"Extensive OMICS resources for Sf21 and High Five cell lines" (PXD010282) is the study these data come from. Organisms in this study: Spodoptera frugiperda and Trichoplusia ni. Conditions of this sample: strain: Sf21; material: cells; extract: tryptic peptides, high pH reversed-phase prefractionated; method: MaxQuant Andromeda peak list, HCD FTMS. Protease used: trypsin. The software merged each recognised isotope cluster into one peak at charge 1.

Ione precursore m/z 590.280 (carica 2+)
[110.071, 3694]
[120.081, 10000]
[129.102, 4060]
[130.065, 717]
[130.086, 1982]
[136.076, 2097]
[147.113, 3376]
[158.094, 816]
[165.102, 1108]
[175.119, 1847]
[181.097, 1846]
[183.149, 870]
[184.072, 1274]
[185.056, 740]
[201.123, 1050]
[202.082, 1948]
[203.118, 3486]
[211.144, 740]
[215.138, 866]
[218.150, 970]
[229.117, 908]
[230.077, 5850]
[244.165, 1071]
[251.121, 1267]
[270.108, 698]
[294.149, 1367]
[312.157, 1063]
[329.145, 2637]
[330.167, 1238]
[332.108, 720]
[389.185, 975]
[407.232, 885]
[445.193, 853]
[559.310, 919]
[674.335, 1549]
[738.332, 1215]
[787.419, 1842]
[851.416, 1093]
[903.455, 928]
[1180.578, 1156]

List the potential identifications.
NDVIDTDLM(+15.99)K
Confidence: firm, 99%

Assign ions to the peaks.
230.077 [b2] | 129.102 [y1-H2O] | 147.113 [y1] | 329.145 [b3] | 130.086 [y1-NH3] | 202.082 [a2] | 787.419 [y7-CH4SO] | 674.335 [y6-CH4SO] | 294.149 [y2] | 330.167 [int. IDT] | 738.332 [y6] | 851.416 [y7] | 312.157 [y5^2] | 559.310 [y5-CH4SO] | 407.232 [y3] | 445.193 [int. IDTD] | 332.108 [int. DTD]

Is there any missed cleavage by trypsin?
None present.

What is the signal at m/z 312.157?
That peak, m/z 312.157, is y5^2: the last 5 residues (TDLMK), charge 2+.

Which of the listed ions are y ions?
y1, y2, y3, y5, y6 and y7.